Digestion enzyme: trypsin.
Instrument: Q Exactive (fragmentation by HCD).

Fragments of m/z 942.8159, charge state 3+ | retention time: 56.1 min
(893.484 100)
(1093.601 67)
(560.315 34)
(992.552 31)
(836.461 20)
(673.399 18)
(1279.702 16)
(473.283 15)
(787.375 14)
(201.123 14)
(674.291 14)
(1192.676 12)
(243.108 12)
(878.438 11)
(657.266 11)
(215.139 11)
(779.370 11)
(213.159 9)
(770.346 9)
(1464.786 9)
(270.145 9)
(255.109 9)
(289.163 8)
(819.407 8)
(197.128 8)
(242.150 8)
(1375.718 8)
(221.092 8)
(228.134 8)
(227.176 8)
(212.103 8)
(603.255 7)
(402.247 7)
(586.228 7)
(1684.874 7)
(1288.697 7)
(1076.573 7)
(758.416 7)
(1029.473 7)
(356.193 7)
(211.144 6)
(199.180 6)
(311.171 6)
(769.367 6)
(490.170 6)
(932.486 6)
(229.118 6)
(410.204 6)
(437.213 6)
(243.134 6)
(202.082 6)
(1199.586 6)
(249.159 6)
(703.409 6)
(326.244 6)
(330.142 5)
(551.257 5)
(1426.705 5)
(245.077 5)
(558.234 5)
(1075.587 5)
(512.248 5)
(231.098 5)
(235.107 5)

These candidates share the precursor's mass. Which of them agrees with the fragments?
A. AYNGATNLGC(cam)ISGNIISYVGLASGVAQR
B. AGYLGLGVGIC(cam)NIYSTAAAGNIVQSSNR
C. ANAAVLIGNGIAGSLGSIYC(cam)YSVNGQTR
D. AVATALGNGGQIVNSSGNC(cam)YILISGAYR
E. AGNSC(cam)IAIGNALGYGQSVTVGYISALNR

Candidate E. Matched b and y ions per candidate: 2 for A, 3 for B, 0 for C, 1 for D and 21 for E.

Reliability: 99%
Matched peaks: 289.163 is y2, 402.247 is y3, 473.283 is y4, 560.315 is y5, 673.399 is y6, 836.461 is y7, 893.484 is y8, 992.552 is y9, 1093.601 is y10, 1192.676 is y11, 1279.702 is y12, 1464.786 is y14, 1684.874 is y16, 243.108 is b3, 330.142 is b4, 490.170 is b5, 603.255 is b6, 674.291 is b7, 787.375 is b8, 1029.473 is b11, 1199.586 is b13, 1075.587 is y10-H2O, 1076.573 is y10-NH3, 586.228 is b6-NH3, 657.266 is b7-NH3, 769.367 is b8-H2O, 770.346 is b8-NH3, 201.123 is int(VT), 202.082 is int(NS), 221.092 is int(GY), 228.134 is int(LN), 242.150 is int(AIG), 356.193 is int(AIGN)